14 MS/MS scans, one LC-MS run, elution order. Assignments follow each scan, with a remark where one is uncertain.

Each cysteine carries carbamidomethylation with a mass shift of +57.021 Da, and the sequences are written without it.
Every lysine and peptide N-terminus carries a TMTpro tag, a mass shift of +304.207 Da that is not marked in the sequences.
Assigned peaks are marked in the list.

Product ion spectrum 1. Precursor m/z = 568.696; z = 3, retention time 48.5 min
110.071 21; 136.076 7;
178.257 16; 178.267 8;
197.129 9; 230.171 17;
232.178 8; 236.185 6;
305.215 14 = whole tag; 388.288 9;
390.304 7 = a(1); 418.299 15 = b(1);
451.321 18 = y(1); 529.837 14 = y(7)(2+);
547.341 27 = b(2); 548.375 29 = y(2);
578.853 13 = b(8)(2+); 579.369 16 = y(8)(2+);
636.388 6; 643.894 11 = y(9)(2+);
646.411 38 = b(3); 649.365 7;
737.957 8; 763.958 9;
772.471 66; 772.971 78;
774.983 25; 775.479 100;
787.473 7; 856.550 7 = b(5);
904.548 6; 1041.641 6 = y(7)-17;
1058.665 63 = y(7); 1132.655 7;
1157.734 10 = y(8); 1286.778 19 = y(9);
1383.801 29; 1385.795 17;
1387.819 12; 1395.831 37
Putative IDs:
1. IEVPISGRPK (firm, 99%)

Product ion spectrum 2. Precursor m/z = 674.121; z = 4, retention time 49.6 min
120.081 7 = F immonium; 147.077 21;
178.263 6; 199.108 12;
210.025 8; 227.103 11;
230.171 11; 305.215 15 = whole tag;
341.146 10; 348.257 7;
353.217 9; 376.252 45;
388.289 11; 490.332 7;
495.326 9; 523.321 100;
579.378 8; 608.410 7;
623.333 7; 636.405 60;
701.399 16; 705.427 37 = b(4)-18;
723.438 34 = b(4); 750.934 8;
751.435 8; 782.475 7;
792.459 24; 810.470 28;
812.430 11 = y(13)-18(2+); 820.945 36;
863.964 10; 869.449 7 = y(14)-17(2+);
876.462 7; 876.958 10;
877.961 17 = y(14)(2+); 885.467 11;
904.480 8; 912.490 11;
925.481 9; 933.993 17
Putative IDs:
1. TLFGTNLASQFDGLSSNPSK at M+1 (tentative, 40%)

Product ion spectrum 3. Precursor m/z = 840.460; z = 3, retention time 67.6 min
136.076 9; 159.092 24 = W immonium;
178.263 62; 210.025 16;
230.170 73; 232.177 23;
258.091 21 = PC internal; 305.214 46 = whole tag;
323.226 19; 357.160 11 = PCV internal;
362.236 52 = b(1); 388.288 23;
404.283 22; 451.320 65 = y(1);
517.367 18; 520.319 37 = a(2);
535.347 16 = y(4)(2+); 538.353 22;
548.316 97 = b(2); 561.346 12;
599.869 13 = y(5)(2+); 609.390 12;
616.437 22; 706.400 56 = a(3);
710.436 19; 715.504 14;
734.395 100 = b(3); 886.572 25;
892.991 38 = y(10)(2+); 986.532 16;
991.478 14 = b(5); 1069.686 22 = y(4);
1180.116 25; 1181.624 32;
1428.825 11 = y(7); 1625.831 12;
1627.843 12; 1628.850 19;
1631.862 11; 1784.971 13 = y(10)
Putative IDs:
1. GWWPCVTEEGEKK at M+1 (firm, 99%)
Protein match: Dysferlin (Dysf, Q9ESD7)

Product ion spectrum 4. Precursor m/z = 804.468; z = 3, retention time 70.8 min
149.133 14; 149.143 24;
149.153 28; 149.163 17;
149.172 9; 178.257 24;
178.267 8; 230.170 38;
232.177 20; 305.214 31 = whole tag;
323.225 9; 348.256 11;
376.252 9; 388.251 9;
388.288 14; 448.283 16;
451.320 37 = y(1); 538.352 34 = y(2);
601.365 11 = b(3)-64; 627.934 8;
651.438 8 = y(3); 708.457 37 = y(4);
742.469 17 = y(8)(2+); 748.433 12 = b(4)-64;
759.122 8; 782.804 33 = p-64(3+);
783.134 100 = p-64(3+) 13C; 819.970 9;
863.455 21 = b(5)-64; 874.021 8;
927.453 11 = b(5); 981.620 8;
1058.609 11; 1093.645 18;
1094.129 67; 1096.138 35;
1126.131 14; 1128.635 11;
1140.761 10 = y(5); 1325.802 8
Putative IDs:
1. M[Oxidation]NVFDTELKGLSK at M+1 (firm, 99%)
Protein match: Sarcoplasmic/endoplasmic reticulum calcium ATPase 2 (Atp2a2, O55143)

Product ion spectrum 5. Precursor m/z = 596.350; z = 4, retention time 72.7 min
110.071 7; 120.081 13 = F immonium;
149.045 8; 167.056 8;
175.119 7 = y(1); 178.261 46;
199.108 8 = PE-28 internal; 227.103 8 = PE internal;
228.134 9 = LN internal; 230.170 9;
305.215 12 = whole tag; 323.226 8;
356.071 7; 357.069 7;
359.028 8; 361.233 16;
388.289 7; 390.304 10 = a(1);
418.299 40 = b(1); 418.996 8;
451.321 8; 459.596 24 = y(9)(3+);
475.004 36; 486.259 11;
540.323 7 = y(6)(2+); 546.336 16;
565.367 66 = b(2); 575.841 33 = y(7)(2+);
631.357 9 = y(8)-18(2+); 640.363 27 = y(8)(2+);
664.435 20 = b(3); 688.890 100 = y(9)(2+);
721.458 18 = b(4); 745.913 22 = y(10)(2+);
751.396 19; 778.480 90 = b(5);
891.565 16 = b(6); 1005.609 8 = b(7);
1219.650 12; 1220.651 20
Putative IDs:
1. IFVGGLNPEATEEKIR at M+1 (firm, 99%)
Protein match: Heterogeneous nuclear ribonucleoprotein A/B (Hnrnpab, Q99020)

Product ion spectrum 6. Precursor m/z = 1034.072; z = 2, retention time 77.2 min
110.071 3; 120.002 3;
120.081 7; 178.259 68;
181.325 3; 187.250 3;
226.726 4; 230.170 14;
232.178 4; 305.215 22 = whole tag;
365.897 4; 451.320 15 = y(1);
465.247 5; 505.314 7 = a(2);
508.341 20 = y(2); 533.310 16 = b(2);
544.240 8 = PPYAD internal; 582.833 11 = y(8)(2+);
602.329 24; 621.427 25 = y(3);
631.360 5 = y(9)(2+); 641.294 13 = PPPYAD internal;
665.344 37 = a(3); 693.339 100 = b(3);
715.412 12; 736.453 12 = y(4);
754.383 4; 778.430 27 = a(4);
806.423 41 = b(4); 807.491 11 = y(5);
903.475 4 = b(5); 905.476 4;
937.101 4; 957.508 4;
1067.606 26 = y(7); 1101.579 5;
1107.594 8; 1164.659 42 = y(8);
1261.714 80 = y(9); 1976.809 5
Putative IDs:
1. PMCIPPPYADLGK (firm, 99%)
Protein match: Non-selective voltage-gated ion channel VDAC2 (Vdac2, Q60930)

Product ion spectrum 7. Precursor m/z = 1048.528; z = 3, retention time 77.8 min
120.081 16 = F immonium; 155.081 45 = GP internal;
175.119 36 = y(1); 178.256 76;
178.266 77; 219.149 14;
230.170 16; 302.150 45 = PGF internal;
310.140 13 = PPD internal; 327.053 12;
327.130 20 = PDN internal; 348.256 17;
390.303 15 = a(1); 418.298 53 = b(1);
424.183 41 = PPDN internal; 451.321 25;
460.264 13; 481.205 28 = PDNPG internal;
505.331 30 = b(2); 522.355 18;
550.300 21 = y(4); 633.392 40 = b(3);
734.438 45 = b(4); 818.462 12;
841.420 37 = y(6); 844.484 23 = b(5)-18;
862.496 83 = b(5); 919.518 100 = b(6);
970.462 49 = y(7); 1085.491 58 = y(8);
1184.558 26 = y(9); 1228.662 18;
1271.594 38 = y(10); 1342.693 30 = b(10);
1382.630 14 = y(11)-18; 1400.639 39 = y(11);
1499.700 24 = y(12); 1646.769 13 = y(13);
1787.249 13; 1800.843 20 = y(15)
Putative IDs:
1. LSQTQGPPDNPGFVESVDEYQFVER at M+1 (good, 90%)
Protein match: Large ribosomal subunit protein mL49 (Mrpl49, Q9CQ40)

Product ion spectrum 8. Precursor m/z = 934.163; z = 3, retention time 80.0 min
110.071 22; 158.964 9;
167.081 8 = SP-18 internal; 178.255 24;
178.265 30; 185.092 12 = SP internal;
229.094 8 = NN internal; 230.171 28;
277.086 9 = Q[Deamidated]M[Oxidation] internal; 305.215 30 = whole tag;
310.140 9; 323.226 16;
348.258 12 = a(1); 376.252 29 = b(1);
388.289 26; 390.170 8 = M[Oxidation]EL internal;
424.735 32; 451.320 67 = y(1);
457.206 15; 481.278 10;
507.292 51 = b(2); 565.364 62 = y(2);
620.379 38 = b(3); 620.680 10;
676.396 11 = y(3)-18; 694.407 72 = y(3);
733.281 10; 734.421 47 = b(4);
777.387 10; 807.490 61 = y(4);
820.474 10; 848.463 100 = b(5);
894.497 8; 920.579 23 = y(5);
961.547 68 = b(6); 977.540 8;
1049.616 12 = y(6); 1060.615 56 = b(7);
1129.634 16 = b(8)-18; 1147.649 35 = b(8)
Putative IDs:
1. AMLNNLVSPSSGQ[Deamidated]M[Oxidation]ELLENK (fair, 70%)
2. AMLNNLVSPSSGQM[Oxidation]ELLENK at M+1 (speculative, 15%)
A deamidated peptide is hard to tell from a heavier isotope of the unmodified one.
Protein match: Protein HTATIP2 (Htatip2, Q9Z2G9)

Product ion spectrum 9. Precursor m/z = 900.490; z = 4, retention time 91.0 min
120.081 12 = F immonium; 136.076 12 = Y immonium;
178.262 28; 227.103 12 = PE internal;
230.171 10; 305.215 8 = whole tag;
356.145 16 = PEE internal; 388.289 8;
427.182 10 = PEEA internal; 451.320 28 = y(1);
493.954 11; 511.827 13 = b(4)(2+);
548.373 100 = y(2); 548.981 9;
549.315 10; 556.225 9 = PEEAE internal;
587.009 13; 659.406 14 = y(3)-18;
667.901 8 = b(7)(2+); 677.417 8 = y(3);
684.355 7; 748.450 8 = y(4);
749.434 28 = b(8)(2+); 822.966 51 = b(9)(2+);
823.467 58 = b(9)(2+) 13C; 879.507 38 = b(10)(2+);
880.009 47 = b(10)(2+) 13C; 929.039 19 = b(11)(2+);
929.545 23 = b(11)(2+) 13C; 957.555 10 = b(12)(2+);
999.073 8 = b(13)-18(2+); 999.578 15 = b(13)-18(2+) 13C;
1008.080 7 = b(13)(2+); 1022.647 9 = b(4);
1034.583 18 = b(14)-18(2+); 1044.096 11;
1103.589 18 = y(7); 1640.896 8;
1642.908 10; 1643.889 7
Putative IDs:
1. LGKDPNTYFIVGTAM[Oxidation]VYPEEAEPK at M+1 (firm, 99%)
Protein match: DNA damage-binding protein 1 (Ddb1, Q3U1J4)

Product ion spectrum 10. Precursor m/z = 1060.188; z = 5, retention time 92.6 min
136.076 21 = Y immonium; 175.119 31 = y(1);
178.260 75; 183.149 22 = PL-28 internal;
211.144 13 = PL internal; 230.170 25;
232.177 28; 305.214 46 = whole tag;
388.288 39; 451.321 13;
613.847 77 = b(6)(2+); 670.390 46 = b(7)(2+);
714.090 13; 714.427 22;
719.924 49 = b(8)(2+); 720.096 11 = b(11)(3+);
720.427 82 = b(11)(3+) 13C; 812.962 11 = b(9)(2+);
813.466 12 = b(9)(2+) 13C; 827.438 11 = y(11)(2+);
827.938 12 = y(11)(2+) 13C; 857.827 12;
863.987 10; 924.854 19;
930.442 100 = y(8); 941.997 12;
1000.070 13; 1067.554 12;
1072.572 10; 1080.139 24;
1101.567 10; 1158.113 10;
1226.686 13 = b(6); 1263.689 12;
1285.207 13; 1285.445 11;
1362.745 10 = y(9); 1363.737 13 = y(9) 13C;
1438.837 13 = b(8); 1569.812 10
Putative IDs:
1. SKESADLVWTKPLSDGGSPILGYVVEYQKPGTAQWDR at M+2 (fair, 80%)
2. SKESADLVWTKPLSDGGSPILGYVVEYQ[Deamidated]KPGTAQWDR at M+1 (speculative, 10%)
A deamidated peptide is hard to tell from a heavier isotope of the unmodified one.
Protein match: Titin (Ttn, A2ASS6)

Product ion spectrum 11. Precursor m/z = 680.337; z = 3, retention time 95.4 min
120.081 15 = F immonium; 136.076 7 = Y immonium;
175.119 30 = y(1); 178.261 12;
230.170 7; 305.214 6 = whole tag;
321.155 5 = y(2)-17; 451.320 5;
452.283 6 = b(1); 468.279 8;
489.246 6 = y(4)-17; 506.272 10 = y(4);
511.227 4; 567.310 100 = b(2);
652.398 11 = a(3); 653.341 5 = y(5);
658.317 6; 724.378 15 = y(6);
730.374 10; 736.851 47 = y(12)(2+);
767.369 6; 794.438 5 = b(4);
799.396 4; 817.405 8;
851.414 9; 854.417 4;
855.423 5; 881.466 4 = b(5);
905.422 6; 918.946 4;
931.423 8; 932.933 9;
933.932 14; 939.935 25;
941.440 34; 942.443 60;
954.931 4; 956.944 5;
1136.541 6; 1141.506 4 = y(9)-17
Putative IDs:
1. FDLNSPWEAFPAYR, carrying a sodium ion in place of a proton (+21.982 Da) at an undetermined site (good, 90%)
Protein match: NADH dehydrogenase [ubiquinone] iron-sulfur protein 3, mitochondrial (Ndufs3, Q9DCT2)

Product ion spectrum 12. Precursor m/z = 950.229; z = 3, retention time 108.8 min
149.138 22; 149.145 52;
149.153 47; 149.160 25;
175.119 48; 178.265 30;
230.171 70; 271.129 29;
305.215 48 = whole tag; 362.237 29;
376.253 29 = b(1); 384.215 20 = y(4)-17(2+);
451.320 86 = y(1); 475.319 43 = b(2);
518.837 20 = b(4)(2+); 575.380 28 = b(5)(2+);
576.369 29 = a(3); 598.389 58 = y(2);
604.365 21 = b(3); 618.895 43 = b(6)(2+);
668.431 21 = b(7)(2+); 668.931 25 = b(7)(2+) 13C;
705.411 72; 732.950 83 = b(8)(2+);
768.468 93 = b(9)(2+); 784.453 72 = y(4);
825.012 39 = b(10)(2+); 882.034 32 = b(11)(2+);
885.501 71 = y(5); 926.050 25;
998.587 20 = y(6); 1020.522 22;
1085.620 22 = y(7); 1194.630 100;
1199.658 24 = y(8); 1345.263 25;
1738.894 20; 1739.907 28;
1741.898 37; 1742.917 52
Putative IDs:
1. AVEKLSVEALNSLTGEFK at M+1 (firm, 99%)
Protein match: Creatine kinase M-type (Ckm, P07310)

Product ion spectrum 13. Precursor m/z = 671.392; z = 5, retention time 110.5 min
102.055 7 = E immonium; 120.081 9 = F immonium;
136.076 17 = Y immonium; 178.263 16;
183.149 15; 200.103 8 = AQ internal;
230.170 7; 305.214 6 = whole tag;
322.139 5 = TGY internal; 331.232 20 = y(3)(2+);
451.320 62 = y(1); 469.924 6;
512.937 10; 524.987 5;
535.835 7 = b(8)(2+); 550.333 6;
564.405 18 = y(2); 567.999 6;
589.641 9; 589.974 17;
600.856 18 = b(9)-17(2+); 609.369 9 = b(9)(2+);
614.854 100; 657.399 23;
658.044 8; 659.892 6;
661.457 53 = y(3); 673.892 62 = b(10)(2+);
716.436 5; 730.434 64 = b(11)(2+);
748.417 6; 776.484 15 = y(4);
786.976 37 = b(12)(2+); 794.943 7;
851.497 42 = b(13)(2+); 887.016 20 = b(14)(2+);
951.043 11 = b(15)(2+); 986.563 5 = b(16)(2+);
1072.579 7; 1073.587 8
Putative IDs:
1. GIIRPGTAFELLEAQAATGYVIDPIK at M+1 (firm, 99%)
Protein match: Plectin (Plec, Q9QXS1)

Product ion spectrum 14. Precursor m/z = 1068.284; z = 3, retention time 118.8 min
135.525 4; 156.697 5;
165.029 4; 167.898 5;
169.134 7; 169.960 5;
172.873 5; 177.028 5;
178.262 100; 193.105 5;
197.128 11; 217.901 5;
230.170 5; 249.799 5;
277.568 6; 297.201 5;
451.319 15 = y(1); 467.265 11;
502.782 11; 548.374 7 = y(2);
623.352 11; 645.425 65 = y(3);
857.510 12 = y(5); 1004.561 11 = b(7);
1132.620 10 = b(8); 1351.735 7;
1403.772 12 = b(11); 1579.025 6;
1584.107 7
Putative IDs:
1. LLTEDGAQLSAPVVLSVLYAPDPPK at M+1 (good, 90%)
Protein match: Sialoadhesin (Siglec1, Q62230)

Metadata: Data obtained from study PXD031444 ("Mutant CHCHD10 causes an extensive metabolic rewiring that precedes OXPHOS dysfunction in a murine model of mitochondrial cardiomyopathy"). The biological source of the sample is Mus musculus. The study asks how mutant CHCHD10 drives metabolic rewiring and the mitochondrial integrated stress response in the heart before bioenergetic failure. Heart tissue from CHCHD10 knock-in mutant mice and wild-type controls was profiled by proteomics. Experimental condition: material: heart. The protease used was trypsin. Setup: Orbitrap Fusion Lumos, HCD.